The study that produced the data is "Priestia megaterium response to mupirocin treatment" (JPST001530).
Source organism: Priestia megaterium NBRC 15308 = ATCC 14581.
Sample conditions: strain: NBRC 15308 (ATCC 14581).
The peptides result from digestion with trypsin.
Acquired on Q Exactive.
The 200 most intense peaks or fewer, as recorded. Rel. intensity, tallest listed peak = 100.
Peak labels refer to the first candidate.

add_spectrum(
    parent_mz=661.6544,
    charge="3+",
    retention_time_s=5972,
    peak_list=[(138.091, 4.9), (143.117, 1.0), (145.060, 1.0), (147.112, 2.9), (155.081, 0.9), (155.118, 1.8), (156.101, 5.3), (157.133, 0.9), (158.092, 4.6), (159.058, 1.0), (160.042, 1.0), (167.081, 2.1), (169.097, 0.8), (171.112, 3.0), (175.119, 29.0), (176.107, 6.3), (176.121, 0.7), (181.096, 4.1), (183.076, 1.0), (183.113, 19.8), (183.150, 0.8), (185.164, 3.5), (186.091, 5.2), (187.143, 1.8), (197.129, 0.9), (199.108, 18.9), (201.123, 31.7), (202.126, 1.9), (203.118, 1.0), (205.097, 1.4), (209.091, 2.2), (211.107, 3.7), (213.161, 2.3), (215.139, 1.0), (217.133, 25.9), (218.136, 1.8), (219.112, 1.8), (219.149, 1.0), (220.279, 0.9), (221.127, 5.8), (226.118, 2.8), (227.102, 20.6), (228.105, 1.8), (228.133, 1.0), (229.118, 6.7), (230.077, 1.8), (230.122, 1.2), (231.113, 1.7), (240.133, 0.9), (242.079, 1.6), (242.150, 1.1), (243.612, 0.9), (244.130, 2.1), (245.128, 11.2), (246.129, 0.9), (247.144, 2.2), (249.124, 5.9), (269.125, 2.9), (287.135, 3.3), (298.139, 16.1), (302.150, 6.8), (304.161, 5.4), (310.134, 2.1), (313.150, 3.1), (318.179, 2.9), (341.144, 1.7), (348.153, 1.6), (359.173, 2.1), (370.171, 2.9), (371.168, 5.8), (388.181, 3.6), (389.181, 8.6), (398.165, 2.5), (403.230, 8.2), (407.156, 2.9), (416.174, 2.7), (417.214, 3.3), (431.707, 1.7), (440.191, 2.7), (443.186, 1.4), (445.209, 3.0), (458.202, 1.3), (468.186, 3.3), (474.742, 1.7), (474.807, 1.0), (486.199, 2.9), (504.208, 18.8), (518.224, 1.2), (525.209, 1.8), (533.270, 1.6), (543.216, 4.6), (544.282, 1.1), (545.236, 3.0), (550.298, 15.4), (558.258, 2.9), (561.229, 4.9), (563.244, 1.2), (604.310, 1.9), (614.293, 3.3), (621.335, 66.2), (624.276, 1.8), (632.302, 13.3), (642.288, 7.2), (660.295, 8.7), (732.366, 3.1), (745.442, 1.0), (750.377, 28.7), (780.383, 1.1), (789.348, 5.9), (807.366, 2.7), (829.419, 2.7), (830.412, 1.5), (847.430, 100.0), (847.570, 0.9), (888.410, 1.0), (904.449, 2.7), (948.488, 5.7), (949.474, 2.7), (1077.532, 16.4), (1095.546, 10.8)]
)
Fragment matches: [(175.119, "y1"), (304.161, "y2"), (403.230, "y3"), (550.298, "y4"), (621.335, "y5"), (750.377, "y6"), (847.430, "y7"), (474.742, "y8(2+)"), (1095.546, "y9"), (229.118, "b2"), (789.348, "b8"), (888.410, "b9"), (158.092, "y1-NH3"), (287.135, "y2-NH3"), (533.270, "y4-NH3"), (604.310, "y5-NH3"), (732.366, "y6-H2O"), (829.419, "y7-H2O"), (830.412, "y7-NH3"), (1077.532, "y9-H2O"), (211.107, "b2-H2O"), (201.123, "a2"), (145.060, "internal-GS"), (171.112, "internal-TP-CO"), (181.096, "internal-TP-H2O"), (197.129, "internal-VP"), (199.108, "internal-TP"), (205.097, "internal-FG"), (209.091, "internal-PE-H2O"), (217.133, "internal-PF-CO"), (219.112, "internal-AF"), (219.149, "internal-VF-CO"), (221.127, "internal-FT-CO"), (227.102, "internal-PE"), (231.113, "internal-FT-H2O"), (245.128, "internal-PF"), (247.144, "internal-VF"), (249.124, "internal-FT"), (298.139, "internal-PEA"), (302.150, "internal-PFG"), (318.179, "internal-AFV"), (348.153, "internal-EAF"), (389.181, "internal-PFGS"), (407.156, "internal-FGSD"), (445.209, "internal-PEAF"), (504.208, "internal-PFGSD"), (561.229, "internal-PFGSDG"), (176.121, "y1 isotope"), (202.126, "a2 isotope"), (218.136, "internal-PF-CO isotope"), (228.105, "internal-PE isotope"), (230.122, "b2 isotope"), (246.129, "internal-PF isotope")]
Top hit: EVPFGSDGVFTPEAFVER
Assignment confidence: very strong
Alternative assignments: -
Formula: C91H131N21O29
Monoisotopic mass: 1981.9422 Da
Precursor error: -0.4 ppm
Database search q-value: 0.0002
Protein match: Methionine--tRNA ligase (metG, A0A0B6AGZ0)
Residues: 340-357
Taxon: Priestia megaterium
Neutral mass: 1981.941 Da